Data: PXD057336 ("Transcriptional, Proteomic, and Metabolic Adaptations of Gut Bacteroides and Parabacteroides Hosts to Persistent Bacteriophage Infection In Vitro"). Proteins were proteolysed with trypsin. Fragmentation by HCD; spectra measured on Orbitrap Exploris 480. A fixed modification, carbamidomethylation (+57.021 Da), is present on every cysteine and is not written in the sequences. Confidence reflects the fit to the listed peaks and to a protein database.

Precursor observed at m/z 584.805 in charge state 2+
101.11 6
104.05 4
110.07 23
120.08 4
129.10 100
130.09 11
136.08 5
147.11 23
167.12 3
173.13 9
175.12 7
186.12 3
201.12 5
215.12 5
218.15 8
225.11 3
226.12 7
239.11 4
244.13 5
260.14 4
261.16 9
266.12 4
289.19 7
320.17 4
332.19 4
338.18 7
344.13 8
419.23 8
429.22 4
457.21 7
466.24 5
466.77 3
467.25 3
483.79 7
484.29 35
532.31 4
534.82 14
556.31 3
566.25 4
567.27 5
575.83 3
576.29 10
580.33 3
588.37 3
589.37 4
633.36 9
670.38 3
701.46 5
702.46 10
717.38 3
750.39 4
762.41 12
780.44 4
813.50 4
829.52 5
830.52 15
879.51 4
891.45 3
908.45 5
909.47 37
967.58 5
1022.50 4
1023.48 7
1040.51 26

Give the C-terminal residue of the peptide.
Lysine, i.e. K.

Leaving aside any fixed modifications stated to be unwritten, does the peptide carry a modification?
No modifications to list.

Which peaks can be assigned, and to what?
y1 +K 147.11
y2 +N 261.16
y3 +A 332.19
y4 +S 419.23
y5 +L 532.31
y6 +T 633.36
y8 +FE 909.47
y9 +M 1040.51
b2 +KM 260.14
b6 750.39
b8 +SA 908.45
b9 +N 1022.50
y1-H2O 129.10
y1-NH3 130.09
y2-NH3 244.13
y8-H2O 891.45
y9-NH3 1023.48
a1 101.11
p-NH3 2+ 576.29
immonium M 104.05
immonium F 120.08

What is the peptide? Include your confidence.
KMFETLSANK
P(correct): 99%
Probably mixed in: VTHQISLVAAK [z=2] - b2 201.12, y2 218.15, y3 289.19, b3 338.18, b4 466.24, y6 588.37, y7 701.46